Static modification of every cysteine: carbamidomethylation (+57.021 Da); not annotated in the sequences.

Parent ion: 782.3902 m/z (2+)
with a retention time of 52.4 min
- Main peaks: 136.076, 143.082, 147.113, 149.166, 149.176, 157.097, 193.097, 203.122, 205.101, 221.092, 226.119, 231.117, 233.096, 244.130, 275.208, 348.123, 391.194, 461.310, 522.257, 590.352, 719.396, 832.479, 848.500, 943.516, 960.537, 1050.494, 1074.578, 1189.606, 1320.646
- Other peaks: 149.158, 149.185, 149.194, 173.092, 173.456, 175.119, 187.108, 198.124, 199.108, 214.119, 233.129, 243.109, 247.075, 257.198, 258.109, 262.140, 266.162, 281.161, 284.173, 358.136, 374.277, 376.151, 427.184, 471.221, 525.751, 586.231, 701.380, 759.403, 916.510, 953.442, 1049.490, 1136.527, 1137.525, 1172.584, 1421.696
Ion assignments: 147.113 = y1, 275.208 = y2, 374.277 = y3, 461.310 = y4, 590.352 = y5, 719.396 = y6, 832.479 = y7, 960.537 = y8, 1074.578 = y9, 1189.606 = y10, 1320.646 = y11, 1421.696 = y12, 143.082 = b2, 244.130 = b3, 257.198 = y2-H2O, 701.380 = y6-H2O, 943.516 = y8-NH3, 1172.584 = y10-NH3, 226.119 = b3-H2O, 586.231 = b6-H2O, 173.092 = int(AT), 187.108 = int(SV), 205.101 = int(TM-CO), 233.096 = int(TM), 243.109 = int(NQ), 247.075 = int(MD), 348.123 = int(TMD), 358.136 = int(DNQ), 471.221 = int(DNQI)
Match: AATMDNQIEESVKK [99%]
Modifications: none
Molecular formula: C64H110N18O25S
Error: +3.1 ppm
Matched intensity: 57%
Bond coverage: 12 of 13
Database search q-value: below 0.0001
Source protein: tRNA-2-methylthio-N(6)-dimethylallyladenosine synthase (miaB, Q8RG43)
Residues: 341-354
Precursor neutral mass: 1562.766 Da
Residues whose order the peaks leave open: none

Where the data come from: The sample was obtained from Fusobacterium nucleatum subsp. nucleatum ATCC 23726. Conditions of this sample: strain: ATCC 23726; material: cells; genome: NZ_CP028109.1. Proteolytic enzyme: trypsin. For these measurements the instrument was Orbitrap Fusion and fragmentation was done by HCD.